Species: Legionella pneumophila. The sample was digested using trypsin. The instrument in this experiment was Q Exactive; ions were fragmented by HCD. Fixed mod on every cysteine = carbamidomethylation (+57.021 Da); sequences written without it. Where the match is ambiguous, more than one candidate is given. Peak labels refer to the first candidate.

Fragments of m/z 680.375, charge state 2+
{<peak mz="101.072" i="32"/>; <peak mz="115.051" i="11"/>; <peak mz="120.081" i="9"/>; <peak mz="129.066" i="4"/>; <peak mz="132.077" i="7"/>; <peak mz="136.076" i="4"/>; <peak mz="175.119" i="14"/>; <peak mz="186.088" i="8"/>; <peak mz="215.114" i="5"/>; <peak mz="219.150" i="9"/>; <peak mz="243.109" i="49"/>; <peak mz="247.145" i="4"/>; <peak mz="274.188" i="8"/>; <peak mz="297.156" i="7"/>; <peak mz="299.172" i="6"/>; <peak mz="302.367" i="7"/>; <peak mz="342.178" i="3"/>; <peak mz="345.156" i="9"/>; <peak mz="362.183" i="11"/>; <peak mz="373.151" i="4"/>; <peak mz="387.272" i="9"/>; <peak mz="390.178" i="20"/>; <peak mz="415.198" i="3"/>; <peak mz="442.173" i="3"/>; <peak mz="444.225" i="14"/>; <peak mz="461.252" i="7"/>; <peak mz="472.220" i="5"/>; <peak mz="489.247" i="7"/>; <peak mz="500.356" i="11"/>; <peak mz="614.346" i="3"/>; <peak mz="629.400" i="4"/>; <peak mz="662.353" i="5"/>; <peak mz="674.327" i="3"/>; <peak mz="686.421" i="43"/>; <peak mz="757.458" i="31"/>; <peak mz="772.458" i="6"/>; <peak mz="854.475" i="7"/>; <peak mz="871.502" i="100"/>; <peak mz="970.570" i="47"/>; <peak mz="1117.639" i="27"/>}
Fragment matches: 175.119: y1 +R | 274.188: y2 +V | 387.272: y3 +I | 500.356: y4 +I | 629.400: y5 +E | 686.421: y6 +G | 757.458: y7 +A | 871.502: y8 +N | 970.570: y9 +V | 1117.639: y10 +F | 115.051: b2 +GG | 243.109: b3 +Q | 390.178: b4 +F | 489.247: b5 +V | 674.327: b7 +NA | 854.475: y8-17 | 614.346: y11-18^2 | 373.151: b4-17 | 472.220: b5-17 | 215.114: a3 | 362.183: a4 | 461.252: a5 | 129.066: internal AG | 186.088: internal GQ | 219.150: internal FV-28 | 247.145: internal FV | 342.178: internal VNAG | 101.072: Imm-Q | 120.081: Imm-F
ID: GGQFVNAGEIIVR
How sure: confident
Other contenders: none
Modified residues: none
Formula: C60H98N18O18
Calculated monoisotopic mass: 1358.7306 Da
Matched intensity: 87%
Bonds covered: 11 of 12
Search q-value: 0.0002
Protein match: Large ribosomal subunit protein bL27 (rpmA, Q5ZS69)
Residues: 27-39
Protein's organism: Legionella pneumophila
Residues whose order the peaks leave open: none